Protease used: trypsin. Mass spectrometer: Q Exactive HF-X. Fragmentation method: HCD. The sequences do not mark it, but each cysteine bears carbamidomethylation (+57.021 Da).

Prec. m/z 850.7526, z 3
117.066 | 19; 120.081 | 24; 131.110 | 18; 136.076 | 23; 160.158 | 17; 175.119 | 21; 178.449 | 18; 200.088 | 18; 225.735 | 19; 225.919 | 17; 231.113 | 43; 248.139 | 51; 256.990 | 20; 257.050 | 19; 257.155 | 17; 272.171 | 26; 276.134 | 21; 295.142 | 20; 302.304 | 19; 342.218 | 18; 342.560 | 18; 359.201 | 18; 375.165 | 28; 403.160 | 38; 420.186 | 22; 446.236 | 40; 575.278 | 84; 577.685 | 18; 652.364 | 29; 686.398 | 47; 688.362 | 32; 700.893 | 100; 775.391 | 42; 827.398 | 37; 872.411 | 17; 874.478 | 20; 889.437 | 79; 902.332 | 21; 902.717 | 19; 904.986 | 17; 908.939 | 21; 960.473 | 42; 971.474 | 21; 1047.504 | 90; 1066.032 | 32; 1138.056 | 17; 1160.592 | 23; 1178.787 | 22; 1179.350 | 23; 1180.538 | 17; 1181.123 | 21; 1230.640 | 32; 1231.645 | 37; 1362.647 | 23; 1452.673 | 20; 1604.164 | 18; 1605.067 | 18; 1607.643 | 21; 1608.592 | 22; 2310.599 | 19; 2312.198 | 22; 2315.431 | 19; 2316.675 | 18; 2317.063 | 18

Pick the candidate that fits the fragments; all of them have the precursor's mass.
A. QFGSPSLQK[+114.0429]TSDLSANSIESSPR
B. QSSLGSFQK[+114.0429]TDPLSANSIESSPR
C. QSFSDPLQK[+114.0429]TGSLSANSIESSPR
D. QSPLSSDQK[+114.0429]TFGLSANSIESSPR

A (QFGSPSLQK[+114.0429]TSDLSANSIESSPR). For the b and y ions, the match counts are 16 for A, 11 for B, 11 for C and 11 for D.

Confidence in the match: 99%
Assignments: y1 at 175.119, y2 at 272.171, y3 at 359.201, y4 at 446.236, y5 at 575.278, y6 at 688.362, y7 at 775.391, y8 at 889.437, y9 at 960.473, y10 at 1047.504, y11 at 1160.592, y13 at 1362.647, y19++ at 1066.032, y21++ at 1138.056, b2 at 276.134, b4 at 420.186, y8-NH3 at 872.411, y16-NH3++ at 908.939, b4-NH3 at 403.160, b8-H2O at 827.398, a2 at 248.139, immonium F at 120.081